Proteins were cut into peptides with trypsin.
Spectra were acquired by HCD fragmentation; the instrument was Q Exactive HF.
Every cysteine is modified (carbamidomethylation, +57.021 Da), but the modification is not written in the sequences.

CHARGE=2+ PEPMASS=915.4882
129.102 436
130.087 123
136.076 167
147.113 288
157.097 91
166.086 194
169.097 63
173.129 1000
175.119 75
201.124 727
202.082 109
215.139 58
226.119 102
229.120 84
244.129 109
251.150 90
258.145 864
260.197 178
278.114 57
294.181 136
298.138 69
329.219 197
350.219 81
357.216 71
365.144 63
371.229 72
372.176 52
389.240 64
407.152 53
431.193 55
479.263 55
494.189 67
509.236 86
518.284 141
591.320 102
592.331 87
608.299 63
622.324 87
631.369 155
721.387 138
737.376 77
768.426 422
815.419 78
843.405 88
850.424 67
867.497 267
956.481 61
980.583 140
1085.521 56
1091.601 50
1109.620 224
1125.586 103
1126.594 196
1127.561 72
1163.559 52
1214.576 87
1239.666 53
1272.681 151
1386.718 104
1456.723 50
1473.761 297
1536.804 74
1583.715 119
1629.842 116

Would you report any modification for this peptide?
Nope.

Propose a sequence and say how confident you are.
SIGVSNYEIVHLEELK (prob. 99%)

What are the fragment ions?
173.129 a2 | 258.145 b3 | 201.124 b2 | 129.102 y1-H2O | 768.426 y6 | 1473.761 y12 | 147.113 y1 | 867.497 y7 | 1109.620 y9 | 329.219 a4 | 260.197 y2 | 136.076 Y immonium | 631.369 y5 | 1272.681 y10 | 518.284 y4 | 980.583 y8 | 130.087 y1-NH3 | 1629.842 y14 | 202.082 internal SN | 244.129 internal GVS | 1386.718 y11 | 226.119 internal GVS-H2O | 157.097 internal GV | 251.150 internal HL | 509.236 internal HLEE | 350.219 internal IVH | 815.419 y14++ | 737.376 y12++ | 371.229 y3-H2O | 357.216 b4 | 494.189 internal SNYE | 389.240 y3 | 365.144 internal SNY | 278.114 internal NY | 479.263 internal EIVH | 372.176 internal LEE | 1456.723 y12-NH3 | 1091.601 y9-H2O